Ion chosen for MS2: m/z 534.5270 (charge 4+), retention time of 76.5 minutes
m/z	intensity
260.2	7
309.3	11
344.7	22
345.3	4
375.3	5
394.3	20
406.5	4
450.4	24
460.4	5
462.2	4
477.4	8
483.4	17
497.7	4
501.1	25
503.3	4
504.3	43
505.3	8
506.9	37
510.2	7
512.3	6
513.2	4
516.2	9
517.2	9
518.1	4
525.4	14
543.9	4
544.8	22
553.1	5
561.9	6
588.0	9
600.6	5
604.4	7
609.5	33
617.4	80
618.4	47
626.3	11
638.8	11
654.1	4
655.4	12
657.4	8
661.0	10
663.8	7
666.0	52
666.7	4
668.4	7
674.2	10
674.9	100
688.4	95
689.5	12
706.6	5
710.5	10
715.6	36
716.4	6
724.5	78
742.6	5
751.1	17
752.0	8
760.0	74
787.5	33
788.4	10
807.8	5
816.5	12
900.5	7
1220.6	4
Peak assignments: 260.2 y2 +LK, 375.3 y3 +D, 504.3 y4 +E, 617.4 y5 +I, 309.3 y5^2+, 688.4 y6 +A, 344.7 y6^2+, 787.5 y7 +V, 394.3 y7^2+, 900.5 y8 +L, 588.0 y15^3+, 655.4 y17^3+ +SD, 503.3 b5, 561.9 b10^2+, 674.9 b12^2+ +LL, 724.5 b13^2+ +V, 760.0 b14^2+ +A, 816.5 b15^2+ +I, 609.5 b11-H2O^2+, 666.0 b12-H2O^2+, 715.6 b13-H2O^2+, 751.1 b14-H2O^2+, 505.3 y4 13C, 689.5 y6 13C, 788.4 y7 13C
Suggested sequence: GNSDEEKFQSLLVAIEDLK
Reliability: very high, 99%
Elemental formula: C93H151N23O34; Explained intensity: 67%; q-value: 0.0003; Protein match: Aldehyde-alcohol dehydrogenase (adhE1, Q184F6); Location: 790-808; Taxon: Clostridioides difficile; Observed mass: 2134.079 Da

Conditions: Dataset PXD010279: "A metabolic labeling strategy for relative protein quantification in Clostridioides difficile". Source organism: Clostridioides difficile 630. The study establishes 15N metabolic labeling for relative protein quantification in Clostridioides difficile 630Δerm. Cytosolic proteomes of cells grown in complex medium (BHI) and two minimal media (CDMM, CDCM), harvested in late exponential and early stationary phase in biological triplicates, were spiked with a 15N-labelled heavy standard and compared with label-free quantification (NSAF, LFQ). The protein sample was treated with trypsin for digestion. The peptide ions were fragmented by CID; the mass spectrometer was LTQ Orbitrap Velos. MS2 resolution: low (0.5 m/z tolerance).